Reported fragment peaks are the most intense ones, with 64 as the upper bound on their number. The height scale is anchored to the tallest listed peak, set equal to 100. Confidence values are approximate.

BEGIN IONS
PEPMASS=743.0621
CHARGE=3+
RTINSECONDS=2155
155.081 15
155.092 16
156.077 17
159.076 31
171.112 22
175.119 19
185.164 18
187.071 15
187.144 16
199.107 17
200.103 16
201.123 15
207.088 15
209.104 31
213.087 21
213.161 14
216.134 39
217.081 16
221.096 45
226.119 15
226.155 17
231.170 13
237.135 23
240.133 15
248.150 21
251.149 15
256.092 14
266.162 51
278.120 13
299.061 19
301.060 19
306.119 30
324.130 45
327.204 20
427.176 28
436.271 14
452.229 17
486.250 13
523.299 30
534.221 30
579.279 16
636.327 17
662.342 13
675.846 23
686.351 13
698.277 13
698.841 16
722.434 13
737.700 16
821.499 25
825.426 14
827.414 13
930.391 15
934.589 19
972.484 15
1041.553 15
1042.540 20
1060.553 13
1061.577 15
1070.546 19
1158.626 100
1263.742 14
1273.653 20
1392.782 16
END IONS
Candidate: SKAVHKAVLTIDEKGTEAAGAM - fairly high
PTMs: none | Molecular formula: C95H163N27O32S | Monoisotopic mass: 2226.1678 Da | Mass error: -1.5 ppm | Share of listed intensity explained: 19% | Backbone bonds with an ion: 9 of 21 | From protein: Alpha-1-antitrypsin (SERPINA1, P01009) | Protein positions: 354-375 | Species: Homo sapiens | Observed mass: 2226.164 Da
Peak labels: y2 221.096 | b2 216.134 | b5 523.299 | b8 821.499 | b9 934.589 | b2-NH3 199.107 | b13 1392.782 | y21-H2O++ 1061.577 | b12 1263.742 | b7 722.434 | y3 278.120

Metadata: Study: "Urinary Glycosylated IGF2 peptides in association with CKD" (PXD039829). Sample from Homo sapiens. The sample: material: urine; method: CE-MS/MS, Orbitrap Velos, positive mode, HCD. Undigested sample; no protease applied.